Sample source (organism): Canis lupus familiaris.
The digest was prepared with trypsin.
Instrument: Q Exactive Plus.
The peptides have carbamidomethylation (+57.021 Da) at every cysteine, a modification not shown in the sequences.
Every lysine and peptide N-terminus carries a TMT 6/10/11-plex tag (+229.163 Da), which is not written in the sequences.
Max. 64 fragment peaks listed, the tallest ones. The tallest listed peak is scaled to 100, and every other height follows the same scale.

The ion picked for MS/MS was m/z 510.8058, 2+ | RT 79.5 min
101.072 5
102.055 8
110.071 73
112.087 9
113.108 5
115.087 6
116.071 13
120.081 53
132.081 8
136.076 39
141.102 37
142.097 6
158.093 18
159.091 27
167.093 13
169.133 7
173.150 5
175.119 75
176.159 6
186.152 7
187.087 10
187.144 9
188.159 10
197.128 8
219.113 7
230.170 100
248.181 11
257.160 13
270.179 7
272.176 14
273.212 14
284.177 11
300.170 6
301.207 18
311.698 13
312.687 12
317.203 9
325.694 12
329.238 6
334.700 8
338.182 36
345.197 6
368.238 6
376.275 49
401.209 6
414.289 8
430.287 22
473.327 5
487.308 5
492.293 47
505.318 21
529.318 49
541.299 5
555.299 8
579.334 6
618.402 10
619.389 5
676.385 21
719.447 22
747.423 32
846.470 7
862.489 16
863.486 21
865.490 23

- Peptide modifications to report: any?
  The answer is no.

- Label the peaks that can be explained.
  * 175.119 = y1
* 492.293 = y4
* 301.207 = b1
* 414.289 = b2
* 529.318 = b3
* 676.385 = b4
* 747.423 = b5
* 158.093 = y1-NH3
* 257.160 = y2-NH3
* 273.212 = a1
* 112.087 = imm. R-NH3
* 120.081 = imm. F
* 230.170 = tag ion

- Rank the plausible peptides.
  ALDFAVR - confident

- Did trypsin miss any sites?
  Zero.

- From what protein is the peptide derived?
  Cystatin domain-containing protein (A0A8C0P7S5), residues 210 to 216 (not unique: other genes encoding it, 1).

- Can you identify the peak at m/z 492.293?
  The peak at m/z 492.293 is y4: the last 4 residues (FAVR), charge 1+.

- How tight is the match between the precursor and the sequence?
  The theoretical m/z is 510.8056, which gives an error of +0.4 ppm.